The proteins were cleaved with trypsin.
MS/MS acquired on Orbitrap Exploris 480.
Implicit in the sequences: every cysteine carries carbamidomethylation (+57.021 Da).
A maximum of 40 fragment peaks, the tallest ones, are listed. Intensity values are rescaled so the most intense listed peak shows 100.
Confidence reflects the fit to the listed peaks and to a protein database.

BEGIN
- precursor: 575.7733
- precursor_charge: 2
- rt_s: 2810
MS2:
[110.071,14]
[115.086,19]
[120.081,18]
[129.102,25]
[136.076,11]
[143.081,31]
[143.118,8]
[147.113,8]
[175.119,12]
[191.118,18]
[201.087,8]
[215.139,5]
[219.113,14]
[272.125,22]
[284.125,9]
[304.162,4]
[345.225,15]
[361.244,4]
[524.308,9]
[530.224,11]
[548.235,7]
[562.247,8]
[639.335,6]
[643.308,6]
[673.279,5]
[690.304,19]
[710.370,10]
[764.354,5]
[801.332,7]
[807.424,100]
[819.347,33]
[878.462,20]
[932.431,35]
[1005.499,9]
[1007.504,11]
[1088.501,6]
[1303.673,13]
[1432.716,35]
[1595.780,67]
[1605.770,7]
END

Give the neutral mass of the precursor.
Neutral mass = 2 × (m/z − 1.00728) = 1149.532 Da.

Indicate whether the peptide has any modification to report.
Nope.

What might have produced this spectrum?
{"AFLEQEEER": "99%"}

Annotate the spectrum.
imm. F = 120.08, y1 = 175.12, a2 = 191.12, b2 = 219.11, y2 = 304.16, y4 = 562.25, y5-NH3 = 673.28, y5 = 690.30, y6-H2O = 801.33, y6 = 819.35, y7 = 932.43

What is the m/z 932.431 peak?
You are looking at y7 at m/z 932.431, which corresponds to the last 7 residues (LEQEEER), charge 1+.